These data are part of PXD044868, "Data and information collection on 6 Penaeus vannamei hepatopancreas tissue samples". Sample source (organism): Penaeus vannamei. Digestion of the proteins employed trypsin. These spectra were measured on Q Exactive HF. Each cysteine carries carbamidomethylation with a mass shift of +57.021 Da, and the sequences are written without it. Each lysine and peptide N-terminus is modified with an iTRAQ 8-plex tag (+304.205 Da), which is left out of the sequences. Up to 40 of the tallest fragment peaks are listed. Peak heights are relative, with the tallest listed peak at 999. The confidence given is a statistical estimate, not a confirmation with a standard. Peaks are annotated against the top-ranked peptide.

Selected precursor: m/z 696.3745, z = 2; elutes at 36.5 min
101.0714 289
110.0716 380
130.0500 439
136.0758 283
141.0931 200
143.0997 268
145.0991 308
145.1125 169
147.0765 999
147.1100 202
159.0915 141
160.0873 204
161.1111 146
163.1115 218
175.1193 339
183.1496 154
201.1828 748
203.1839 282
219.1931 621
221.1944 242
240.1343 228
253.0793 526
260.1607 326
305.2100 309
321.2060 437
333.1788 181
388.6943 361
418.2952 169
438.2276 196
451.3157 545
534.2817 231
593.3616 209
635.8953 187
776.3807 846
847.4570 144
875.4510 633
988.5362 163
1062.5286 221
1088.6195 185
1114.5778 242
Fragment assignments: 101.07 is imm(Q) | 130.05 is y1-17 | 147.08 is y1 | 260.16 is y2 | 305.21 is intact tag | 534.28 is b3 | 776.38 is b5 | 847.46 is a6 | 875.45 is b6 | 988.54 is b7 | 1114.58 is b9-18
Matches:
  GGDNQVLGSLQ - 99%
Precursor mass error: -1.1 ppm
Measured neutral mass: 1390.734 Da